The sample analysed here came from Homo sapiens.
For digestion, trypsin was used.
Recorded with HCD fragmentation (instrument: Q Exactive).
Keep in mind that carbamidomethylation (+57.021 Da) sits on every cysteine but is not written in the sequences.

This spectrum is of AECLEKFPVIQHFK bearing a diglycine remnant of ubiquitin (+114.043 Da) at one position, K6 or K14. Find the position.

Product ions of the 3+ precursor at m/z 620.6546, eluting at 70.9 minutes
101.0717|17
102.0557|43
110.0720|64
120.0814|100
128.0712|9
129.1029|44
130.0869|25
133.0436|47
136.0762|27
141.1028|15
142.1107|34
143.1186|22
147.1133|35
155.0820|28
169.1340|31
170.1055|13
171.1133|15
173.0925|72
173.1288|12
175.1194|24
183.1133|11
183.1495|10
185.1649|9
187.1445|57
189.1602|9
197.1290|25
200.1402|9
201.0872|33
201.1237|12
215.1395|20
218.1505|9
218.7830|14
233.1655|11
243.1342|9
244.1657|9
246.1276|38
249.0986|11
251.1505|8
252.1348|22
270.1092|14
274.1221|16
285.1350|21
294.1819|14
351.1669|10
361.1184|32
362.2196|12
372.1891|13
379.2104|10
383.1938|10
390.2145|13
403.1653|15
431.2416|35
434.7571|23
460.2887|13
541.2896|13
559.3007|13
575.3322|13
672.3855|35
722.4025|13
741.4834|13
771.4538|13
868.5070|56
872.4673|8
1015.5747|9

With the modification on K6 there is a fit to y1 at 147.1133, y5 at 672.3855 and y7 at 868.5070; with it on K14 there is not. It sits on K6: AECLEK[+114.0429]FPVIQHFK.

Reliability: 0.99
What each peak is: 101.0717: immonium Q, 102.0557: immonium E, 110.0720: immonium H, 120.0814: immonium F, 129.1029: y1-H2O, 130.0869: y1-NH3, 133.0436: immonium C(cam), 147.1133: y1, 173.0925: a2, 201.0872: b2, 294.1819: y2, 361.1184: b3, 379.2104: int IQH, 403.1653: int ECL, 431.2416: y3, 434.7571: y7(2+), 541.2896: y4-H2O, 559.3007: y4, 575.3322: int PVIQH, 672.3855: y5, 722.4025: int PVIQHF, 771.4538: y6, 868.5070: y7, 1015.5747: y8